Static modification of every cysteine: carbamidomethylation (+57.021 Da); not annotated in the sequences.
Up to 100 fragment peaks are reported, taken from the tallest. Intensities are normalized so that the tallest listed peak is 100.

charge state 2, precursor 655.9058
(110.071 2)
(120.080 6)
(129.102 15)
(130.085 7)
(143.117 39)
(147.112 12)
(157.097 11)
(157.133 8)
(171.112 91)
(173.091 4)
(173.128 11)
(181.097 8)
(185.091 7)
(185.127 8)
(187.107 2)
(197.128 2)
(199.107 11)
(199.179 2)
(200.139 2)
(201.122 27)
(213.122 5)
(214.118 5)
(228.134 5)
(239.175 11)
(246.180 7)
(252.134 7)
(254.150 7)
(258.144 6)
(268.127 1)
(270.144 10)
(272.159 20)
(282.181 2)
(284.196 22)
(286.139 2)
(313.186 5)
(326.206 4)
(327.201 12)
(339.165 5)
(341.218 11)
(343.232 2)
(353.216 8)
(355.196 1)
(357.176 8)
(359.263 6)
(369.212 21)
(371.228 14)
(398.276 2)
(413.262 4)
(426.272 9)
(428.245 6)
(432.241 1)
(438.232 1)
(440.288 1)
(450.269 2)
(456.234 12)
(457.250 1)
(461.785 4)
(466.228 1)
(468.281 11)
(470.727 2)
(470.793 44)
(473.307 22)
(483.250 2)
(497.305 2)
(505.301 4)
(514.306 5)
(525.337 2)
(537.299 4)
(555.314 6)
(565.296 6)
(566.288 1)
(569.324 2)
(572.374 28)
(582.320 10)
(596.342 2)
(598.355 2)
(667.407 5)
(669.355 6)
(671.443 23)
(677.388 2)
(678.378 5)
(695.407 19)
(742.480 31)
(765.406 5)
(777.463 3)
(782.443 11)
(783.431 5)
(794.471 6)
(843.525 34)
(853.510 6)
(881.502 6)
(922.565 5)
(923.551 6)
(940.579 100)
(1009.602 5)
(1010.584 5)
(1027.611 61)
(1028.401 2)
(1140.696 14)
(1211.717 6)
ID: VAISPTAVVNLVK
Confidence: confident
Could also be: none
Molecular formula: C60H107N15O17
Calculated monoisotopic mass: 1309.7969 Da
From protein: proton-translocating NAD(P)(+) transhydrogenase (MEDL_67660, A0A8S3VMN0)
Protein's organism: Mytilus edulis
Observed mass: 1309.797 Da
Order not fixed by the main ion series: V1-A2
Peaks accounted for: y1+ +K 147.11, y2+ +V 246.18, y3+ +L 359.26, y4+ +N 473.31, y5+ +V 572.37, y6+ +V 671.44, y7+ +A 742.48, y8+ +T 843.53, y9+ +P 940.58, y9++ 470.79, y10+ +S 1027.61, y10++ 514.31, y11+ +I 1140.70, b2+ +VA 171.11, b3+ +I 284.20, b4+ +S 371.23, b5+ +P 468.28, b6+ +T 569.32, y1-H2O+ 129.10, y1-NH3+ 130.09, y8-H2O++ 413.26, y9-H2O+ 922.57, y9-NH3+ 923.55, y9-H2O++ 461.79, y10-H2O+ 1009.60, y10-NH3+ 1010.58, y10-H2O++ 505.30, b4-H2O+ 353.22, b5-H2O+ 450.27, a2+ 143.12, a4+ 343.23, a5+ 440.29, int. SP-CO 157.10, int. AI-CO 157.13, int. TA 173.09, int. IS-CO 173.13, int. PT-H2O 181.10, int. SP 185.09, int. AI 185.13, int. PT 199.11, int. NL-CO 200.14, int. IS 201.12, int. VN 214.12, int. NL 228.13, int. PTA-H2O 252.13, int. AIS-H2O 254.15, int. SPT-H2O 268.13, int. PTA 270.14, int. AIS 272.16, int. SPT 286.14, int. VVN 313.19, int. VNL 327.20, int. SPTA 357.18, int. AISP 369.21, int. VVNL 426.27, int. PTAVVN 582.32

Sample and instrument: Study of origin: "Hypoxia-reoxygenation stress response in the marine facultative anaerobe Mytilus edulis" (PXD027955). The biological material was derived from Mytilus edulis. Digestive gland mitochondria; Pro-Q Diamond phosphoprotein enrichment; short SDS-PAGE, in-gel reduction, alkylation, trypsin digestion, StageTip cleanup; nano-LC reversed phase ESI-MS/MS on Q Exactive Plus, label-free. Sample conditions: material: digestive gland mitochondria; extract: phosphoprotein enrichment; treatment: hypoxia-reoxygenation (10 min anoxia, 15 min reoxygenation). The digest was prepared with trypsin.